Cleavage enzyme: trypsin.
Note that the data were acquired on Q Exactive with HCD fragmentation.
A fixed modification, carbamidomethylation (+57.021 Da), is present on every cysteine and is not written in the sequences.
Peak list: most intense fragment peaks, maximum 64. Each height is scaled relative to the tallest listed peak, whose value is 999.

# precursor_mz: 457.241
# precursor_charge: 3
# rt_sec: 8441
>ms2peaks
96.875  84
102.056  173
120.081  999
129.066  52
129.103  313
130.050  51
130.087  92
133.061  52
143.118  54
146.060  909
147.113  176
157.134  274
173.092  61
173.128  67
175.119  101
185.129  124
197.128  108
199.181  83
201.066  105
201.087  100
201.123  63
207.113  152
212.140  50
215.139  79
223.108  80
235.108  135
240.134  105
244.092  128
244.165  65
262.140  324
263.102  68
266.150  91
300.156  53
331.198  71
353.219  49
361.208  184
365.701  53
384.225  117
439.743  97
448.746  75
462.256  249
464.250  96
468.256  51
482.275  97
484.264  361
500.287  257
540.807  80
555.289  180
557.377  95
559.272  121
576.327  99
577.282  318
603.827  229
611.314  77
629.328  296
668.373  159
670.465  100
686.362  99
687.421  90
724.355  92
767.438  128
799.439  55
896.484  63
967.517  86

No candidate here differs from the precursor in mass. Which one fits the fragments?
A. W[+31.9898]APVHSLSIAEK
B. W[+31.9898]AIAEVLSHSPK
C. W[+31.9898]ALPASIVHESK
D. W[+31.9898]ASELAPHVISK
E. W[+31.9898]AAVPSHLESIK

W[+31.9898]AIAEVLSHSPK, listed as B.

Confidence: 0.90
Ions assigned: 102.06 is imm(E), 129.10 is y1-H2O, 130.09 is y1-NH3, 147.11 is y1, 244.17 is y2, 300.16 is int(AEV), 331.20 is y3, 384.23 is y7^2, 439.74 is y8-H2O^2, 448.75 is y8^2, 468.26 is y4, 484.26 is y9^2, 540.81 is y10^2, 555.29 is y5, 576.33 is y11^2, 668.37 is y6, 767.44 is y7, 896.48 is y8, 967.52 is y9